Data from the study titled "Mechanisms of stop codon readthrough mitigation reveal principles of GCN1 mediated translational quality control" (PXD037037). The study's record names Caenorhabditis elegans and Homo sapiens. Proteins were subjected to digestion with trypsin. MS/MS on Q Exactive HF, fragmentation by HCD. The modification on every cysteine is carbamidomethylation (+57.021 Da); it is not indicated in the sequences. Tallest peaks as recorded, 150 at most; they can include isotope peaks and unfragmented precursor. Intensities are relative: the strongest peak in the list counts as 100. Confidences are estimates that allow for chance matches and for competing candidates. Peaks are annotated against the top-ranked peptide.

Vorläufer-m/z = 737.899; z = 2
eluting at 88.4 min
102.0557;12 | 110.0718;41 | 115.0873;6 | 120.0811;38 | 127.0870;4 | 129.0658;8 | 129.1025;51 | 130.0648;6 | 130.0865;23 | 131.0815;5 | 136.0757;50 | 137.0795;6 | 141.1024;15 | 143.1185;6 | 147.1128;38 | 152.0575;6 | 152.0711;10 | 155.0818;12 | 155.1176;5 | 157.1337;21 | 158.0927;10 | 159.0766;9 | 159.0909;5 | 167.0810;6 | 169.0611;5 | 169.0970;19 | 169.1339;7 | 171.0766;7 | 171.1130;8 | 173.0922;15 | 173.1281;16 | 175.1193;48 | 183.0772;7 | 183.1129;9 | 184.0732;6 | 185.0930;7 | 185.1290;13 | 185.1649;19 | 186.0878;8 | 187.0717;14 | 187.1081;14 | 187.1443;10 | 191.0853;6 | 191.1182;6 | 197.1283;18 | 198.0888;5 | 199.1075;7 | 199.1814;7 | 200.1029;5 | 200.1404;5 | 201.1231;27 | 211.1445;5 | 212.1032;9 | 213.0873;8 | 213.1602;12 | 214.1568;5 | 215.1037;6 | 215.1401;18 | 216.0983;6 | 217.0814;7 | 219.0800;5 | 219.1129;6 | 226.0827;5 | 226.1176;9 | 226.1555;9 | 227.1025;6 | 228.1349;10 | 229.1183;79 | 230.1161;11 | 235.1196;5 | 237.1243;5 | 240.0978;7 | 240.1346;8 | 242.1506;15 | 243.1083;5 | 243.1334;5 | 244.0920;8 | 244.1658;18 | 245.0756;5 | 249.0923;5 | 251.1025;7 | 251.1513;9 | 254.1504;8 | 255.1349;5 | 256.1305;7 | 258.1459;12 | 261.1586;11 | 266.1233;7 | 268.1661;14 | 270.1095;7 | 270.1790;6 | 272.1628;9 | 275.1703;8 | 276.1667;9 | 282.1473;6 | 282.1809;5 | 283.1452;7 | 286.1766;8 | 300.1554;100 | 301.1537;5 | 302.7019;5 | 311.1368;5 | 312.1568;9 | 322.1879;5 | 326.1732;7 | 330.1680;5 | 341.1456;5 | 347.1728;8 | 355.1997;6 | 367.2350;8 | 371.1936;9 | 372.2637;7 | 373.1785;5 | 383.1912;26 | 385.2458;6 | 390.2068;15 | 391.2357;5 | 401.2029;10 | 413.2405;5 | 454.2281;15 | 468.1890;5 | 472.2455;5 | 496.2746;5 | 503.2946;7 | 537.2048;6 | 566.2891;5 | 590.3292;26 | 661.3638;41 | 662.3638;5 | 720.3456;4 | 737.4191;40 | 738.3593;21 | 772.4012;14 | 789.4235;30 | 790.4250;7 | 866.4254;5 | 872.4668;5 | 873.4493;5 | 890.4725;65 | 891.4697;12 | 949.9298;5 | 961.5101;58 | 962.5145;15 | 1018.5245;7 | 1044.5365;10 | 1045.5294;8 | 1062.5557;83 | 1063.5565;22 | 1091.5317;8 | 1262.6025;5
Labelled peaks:
y1	175.12
y2	276.17
y3	390.21
y4	503.29
y5	590.33
y6	661.36
y7	789.42
y8	890.47
y9	961.51
y10	1062.56
b2	229.12
b3	300.16
b4	413.24
y1-NH3	158.09
y3-NH3	373.18
y7-NH3	772.40
y8-H2O	872.47
y8-NH3	873.45
y10-H2O	1044.54
b3-H2O	282.15
b5-H2O	496.27
a2	201.12
a3	272.16
a4	385.25
internal ALT-H2O	268.17
internal ALT	286.18
internal ATQ	301.15
internal N[+0.9840]ALT	401.20
y6 isotope	662.36
y7 isotope	790.43
y8 isotope	891.47
y9 isotope	962.51
y10 isotope	1063.56
Proposed sequence: LN[+0.9840]ALTATQASINTR (secure)
Modified residues: deamidation on N2; Formula: C61H107N19O23; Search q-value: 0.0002; Protein's organism: Caenorhabditis elegans; Order not shown by the fragments: L1-N2